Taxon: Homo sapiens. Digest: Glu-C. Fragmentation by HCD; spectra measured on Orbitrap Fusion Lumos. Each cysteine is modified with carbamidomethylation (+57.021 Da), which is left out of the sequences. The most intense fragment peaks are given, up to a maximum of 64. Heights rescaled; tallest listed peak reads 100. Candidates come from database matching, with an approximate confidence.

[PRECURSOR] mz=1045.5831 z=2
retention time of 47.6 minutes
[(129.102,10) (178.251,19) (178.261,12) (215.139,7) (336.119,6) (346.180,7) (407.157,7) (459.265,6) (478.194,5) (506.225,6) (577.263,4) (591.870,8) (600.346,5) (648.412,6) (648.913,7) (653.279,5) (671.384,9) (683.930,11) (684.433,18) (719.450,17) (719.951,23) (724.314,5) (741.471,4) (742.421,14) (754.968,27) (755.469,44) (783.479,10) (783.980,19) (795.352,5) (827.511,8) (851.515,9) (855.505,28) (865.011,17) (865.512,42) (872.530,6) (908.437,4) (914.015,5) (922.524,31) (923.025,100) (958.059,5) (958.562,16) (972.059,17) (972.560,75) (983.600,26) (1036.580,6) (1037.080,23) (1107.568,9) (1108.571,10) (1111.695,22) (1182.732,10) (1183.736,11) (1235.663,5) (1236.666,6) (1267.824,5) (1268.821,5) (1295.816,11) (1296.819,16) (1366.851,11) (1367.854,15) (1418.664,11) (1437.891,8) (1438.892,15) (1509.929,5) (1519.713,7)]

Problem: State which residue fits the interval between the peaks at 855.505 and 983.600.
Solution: Peak-to-peak difference 128.095; matches lysine (K), residue mass 128.095.

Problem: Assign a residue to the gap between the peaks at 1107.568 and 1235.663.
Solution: The gap equals 128.095 and corresponds to lysine (K), which has a residue mass of 128.095.

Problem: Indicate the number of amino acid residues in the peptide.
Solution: It contains 21 residues.

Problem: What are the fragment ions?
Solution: 653.279 -> y6+, 724.314 -> y7+ +A, 795.352 -> y8+ +A, 908.437 -> y9+ +L, 1107.568 -> y11+ +KA, 1235.663 -> y12+ +K, 600.346 -> b6+, 671.384 -> b7+ +A, 742.421 -> b8+ +A, 855.505 -> b9+ +L, 983.600 -> b10+ +K, 1111.695 -> b11+ +K, 1182.732 -> b12+ +A, 591.870 -> b12++, 1295.816 -> b13+ +L, 648.412 -> b13++, 1366.851 -> b14+ +A, 683.930 -> b14++, 1437.891 -> b15+ +A, 719.450 -> b15++, 754.968 -> b16++ +A, 783.479 -> b17++ +G, 865.011 -> b18++ +Y, 922.524 -> b19++ +D, 972.059 -> b20++ +V, 914.015 -> b19-NH3++, 827.511 -> a9+, 1267.824 -> a13+, 1036.580 -> p-H2O++, 1037.080 -> p-NH3++, 336.119 -> internal GYD, 407.157 -> internal AGYD, 648.913 -> b13++ 13C, 684.433 -> b14++ 13C, 719.951 -> b15++ 13C, 755.469 -> b16++ 13C, 783.980 -> b17++ 13C, 1108.571 -> y11+ 13C, 1183.736 -> b12+ 13C, 1236.666 -> y12+ 13C, 1268.821 -> a13+ 13C, 1296.819 -> b13+ 13C, 1367.854 -> b14+ 13C

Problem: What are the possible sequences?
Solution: RSGVSLAALKKALAAAGYDVE (near certain, 99%)

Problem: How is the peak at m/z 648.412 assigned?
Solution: Ion b13++ is the peak at m/z 648.412: the first 13 residues (RSGVSLAALKKAL), charge 2+.